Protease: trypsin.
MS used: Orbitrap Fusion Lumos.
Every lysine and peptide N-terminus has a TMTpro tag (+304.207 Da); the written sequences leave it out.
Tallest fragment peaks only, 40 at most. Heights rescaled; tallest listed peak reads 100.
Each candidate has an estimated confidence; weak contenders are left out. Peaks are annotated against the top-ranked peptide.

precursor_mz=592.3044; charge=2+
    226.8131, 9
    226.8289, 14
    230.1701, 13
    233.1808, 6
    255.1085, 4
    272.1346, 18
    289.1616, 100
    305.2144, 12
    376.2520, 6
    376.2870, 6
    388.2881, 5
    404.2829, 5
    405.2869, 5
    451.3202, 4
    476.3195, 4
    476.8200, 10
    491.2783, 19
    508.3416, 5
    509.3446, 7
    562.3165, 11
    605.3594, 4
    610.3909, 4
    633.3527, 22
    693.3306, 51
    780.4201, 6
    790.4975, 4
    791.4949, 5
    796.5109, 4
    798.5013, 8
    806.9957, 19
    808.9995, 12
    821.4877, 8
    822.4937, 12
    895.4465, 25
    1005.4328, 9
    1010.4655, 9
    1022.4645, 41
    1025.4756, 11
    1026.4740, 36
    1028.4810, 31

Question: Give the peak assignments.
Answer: [(289.1616, "y2"), (693.3306, "y6"), (895.4465, "b6"), (633.3527, "b4"), (491.2783, "b2"), (272.1346, "y2-17"), (305.2144, "whole tag"), (562.3165, "b3"), (780.4201, "b5"), (376.2520, "b1"), (605.3594, "a4")]

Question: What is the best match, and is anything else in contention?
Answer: ADAAFDNR (confident)

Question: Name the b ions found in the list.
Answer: b1, b2, b3, b4, b5 and b6.